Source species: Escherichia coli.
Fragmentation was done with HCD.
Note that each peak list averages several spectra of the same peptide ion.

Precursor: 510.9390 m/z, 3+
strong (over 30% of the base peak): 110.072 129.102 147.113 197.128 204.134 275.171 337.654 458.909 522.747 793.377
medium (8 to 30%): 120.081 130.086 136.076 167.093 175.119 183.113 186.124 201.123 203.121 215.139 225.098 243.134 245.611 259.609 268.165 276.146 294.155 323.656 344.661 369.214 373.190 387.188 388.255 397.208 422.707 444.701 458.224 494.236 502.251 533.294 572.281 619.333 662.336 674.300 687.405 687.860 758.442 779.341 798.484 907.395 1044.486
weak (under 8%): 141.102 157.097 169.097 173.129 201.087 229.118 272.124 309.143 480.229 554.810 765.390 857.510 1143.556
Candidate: GVHEGH(cam)VAAEVIAGK
Certainty: 0.95
Mods: carbamidomethylation on H6
Formula: C66H107N21O21
Calculated monoisotopic mass: 1529.7950 Da
Matched intensity: 55%
Protein match: Dihydrolipoyl dehydrogenase (lpdA, P0A9P0)
Taxon: Escherichia coli
Residues the ladder does not order: G1-V2, G5-H6
Peaks accounted for: 147.113 -> y1 +K | 204.134 -> y2 +G | 275.171 -> y3 +A | 388.255 -> y4 +I | 687.405 -> y7 +AEV | 758.442 -> y8 +A | 857.510 -> y9 +V | 554.810 -> y11^2+ +GH(cam) | 619.333 -> y12^2+ +E | 687.860 -> y13^2+ +H | 458.909 -> y13^3+ | 157.097 -> b2 +GV | 294.155 -> b3 +H | 674.300 -> b6 +EGH(cam) | 337.654 -> b6^2+ | 387.188 -> b7^2+ +V | 422.707 -> b8^2+ +A | 458.224 -> b9^2+ +A | 1044.486 -> b10 +E | 522.747 -> b10^2+ | 1143.556 -> b11 +V | 572.281 -> b11^2+ | 130.086 -> y1-17 | 186.124 -> y2-18 | 276.146 -> b3-18 | 129.102 -> a2 | 201.087 -> int(AE) | 201.123 -> int(EV-28) | 229.118 -> int(EV) | 272.124 -> int(AAE) | 110.072 -> immonium H